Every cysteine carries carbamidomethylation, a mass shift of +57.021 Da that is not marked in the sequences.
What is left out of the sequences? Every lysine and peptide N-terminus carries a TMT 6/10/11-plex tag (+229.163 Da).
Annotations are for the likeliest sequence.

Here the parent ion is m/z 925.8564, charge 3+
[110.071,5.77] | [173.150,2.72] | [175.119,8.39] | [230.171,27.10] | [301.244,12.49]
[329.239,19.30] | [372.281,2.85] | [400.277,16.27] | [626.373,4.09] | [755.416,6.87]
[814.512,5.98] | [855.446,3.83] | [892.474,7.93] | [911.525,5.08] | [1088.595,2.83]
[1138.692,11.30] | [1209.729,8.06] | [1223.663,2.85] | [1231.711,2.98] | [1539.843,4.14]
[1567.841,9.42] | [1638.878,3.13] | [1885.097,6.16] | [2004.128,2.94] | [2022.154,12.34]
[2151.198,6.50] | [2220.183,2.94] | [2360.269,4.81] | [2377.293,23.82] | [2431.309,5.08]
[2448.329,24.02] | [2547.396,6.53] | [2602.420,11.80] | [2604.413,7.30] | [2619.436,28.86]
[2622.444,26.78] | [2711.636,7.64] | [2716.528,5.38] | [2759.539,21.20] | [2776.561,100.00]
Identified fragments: nothing assigned
Candidates: unknown
Observed mass: 2774.547 Da

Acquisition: This one is from Homo sapiens. The sample: strain: iPSC line with NKX2-1 GFP and SFTPC tdTomato reporters; material: iPSC-derived alveolar epithelial type 2 cells; genotype: doxycycline-inducible KRAS G12D in AAVS1; extract: whole proteome; tmt mix: doxycycline vs vehicle. The digesting enzyme was trypsin. MS used: Q Exactive HF-X. Peaks come from MaxQuant's processed lists, in which most multiply charged fragments are given as 1+.